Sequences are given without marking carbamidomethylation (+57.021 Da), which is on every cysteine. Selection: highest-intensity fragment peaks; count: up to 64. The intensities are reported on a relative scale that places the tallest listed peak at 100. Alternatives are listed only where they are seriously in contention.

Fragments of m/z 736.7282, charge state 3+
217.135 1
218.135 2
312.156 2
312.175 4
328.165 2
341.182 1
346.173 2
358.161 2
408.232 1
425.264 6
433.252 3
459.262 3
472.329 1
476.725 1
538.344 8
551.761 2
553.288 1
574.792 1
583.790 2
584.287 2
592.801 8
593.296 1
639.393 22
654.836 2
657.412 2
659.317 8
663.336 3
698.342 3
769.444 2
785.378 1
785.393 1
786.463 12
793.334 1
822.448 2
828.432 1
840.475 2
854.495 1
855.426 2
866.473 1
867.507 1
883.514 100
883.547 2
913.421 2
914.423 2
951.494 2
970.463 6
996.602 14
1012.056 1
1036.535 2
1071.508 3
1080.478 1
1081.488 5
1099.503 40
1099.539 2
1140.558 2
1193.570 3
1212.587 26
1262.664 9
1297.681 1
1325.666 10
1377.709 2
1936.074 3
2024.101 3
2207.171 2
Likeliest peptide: GGASTERPVDELLPFTLIHR, 99%
Chemical formula: C98H158N28O30
Explained intensity: 80%
Peaks accounted for: internal-PVD = 312.156, y2 = 312.175, internal-DEL = 358.161, y3-NH3 = 408.232, y3 = 425.264, y7-H2O++ = 433.252, internal-LPFT = 459.262, b10-H2O++ = 476.725, y4 = 538.344, y5 = 639.393, b13-NH3++ = 654.836, b7 = 659.317, b13++ = 663.336, y6-NH3 = 769.444, b15++ = 785.393, y6 = 786.463, b9 = 855.426, y7-NH3 = 866.473, y7 = 883.514, b10 = 970.463, y8 = 996.602, y17++ = 1012.056, a11 = 1071.508, b11-H2O = 1081.488, b11 = 1099.503, b12 = 1212.587, a13 = 1297.681, b13 = 1325.666, y16 = 1936.074

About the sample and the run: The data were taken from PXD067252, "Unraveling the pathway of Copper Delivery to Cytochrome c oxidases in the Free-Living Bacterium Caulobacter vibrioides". The sample material stems from Caulobacter vibrioides NA1000. The sample: strain: NA1000; material: whole cells. Digestion enzyme: trypsin. MS used: timsTOF Pro.